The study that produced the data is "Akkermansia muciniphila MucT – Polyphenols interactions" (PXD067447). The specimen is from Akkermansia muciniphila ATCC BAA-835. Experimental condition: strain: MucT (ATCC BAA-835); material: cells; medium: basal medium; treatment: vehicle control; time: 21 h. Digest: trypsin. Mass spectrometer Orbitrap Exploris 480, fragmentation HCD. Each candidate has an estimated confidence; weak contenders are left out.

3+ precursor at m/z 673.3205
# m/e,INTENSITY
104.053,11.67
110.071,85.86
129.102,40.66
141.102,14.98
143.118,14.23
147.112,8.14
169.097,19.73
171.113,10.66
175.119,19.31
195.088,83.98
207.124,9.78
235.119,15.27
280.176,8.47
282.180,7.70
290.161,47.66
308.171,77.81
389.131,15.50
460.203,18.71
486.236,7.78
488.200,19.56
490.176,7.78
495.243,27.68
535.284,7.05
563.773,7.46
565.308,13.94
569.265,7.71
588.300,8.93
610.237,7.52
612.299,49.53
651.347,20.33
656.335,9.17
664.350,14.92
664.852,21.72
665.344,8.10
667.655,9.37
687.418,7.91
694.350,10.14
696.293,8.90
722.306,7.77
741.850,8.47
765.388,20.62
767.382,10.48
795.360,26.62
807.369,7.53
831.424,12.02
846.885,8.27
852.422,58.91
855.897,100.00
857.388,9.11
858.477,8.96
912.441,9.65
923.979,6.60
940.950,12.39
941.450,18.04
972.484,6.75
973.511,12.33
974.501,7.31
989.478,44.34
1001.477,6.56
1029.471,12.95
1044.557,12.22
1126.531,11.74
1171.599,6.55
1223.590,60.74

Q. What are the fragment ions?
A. Imm-M (104.053); Imm-H (110.071); GI-CO internal (143.118); GI internal (171.113); y1 (175.119); b2 (195.088); PH-CO internal (207.124); PH internal (235.119); a3 (280.176); b3-H2O (290.161); b3 (308.171); PMCG internal (389.131); y9-H2O++ (486.236); PMCGV internal (488.200); y9++ (495.243); y10++ (563.773); y5 (565.308); y11++ (612.299); y6 (694.350); b7 (696.293); y14++ (741.850); y7 (765.388); b8 (795.360); y15++ (807.369); y16-H2O++ (846.885); y8 (852.422); y16++ (855.897); y17++ (912.441); y18++ (940.950); y18++ iso1 (941.450); y9 (989.478); a10 (1001.477); b10 (1029.471); y10 (1126.531); y11 (1223.590)

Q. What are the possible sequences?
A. HGIPMCGVPHHSAEGYIGR (99%)

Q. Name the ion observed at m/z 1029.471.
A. m/z 1029.471 is b10: the first 10 residues (HGIPMCGVPH), charge 1+.

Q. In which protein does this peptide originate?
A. DNA mismatch repair protein MutS (mutS, B2UMX9), residues 48 to 66.

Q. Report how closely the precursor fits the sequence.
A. We calculate m/z 673.3210, so the error is -0.7 ppm.

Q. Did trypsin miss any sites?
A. It has none.